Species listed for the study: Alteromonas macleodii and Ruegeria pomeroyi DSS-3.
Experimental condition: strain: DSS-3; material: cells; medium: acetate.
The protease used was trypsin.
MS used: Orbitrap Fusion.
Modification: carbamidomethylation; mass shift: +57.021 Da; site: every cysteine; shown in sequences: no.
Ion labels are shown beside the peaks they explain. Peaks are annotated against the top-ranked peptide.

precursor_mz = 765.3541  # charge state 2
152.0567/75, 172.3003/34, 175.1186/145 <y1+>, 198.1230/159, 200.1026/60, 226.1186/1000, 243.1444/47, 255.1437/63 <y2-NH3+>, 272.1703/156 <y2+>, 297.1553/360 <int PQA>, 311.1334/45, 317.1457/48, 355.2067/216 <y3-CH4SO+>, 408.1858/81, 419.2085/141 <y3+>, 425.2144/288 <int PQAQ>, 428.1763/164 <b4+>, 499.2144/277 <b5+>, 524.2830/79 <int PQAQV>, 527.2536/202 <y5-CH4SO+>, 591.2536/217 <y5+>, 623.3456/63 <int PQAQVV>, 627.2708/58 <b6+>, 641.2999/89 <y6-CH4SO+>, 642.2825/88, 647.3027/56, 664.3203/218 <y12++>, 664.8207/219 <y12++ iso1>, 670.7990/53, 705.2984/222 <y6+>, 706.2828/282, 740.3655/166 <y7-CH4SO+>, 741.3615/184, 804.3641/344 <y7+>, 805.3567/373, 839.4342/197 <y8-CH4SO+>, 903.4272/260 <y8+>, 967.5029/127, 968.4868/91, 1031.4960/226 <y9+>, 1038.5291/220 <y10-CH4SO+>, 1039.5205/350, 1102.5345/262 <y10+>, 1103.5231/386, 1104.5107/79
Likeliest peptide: SDPQAQVVNGDM[Oxidation]PR, confident, 99%
Molecular formula: C61H100N20O24S | Error: -0.2 ppm | Intensity explained: 57% | Bonds covered: 10 of 13 | Source protein: Vitamin B12-dependent ribonucleotide reductase (SPO3194, Q5LNK9) | Position in protein: 717-730 | Taxon: Ruegeria pomeroyi | Precursor neutral mass: 1528.694 Da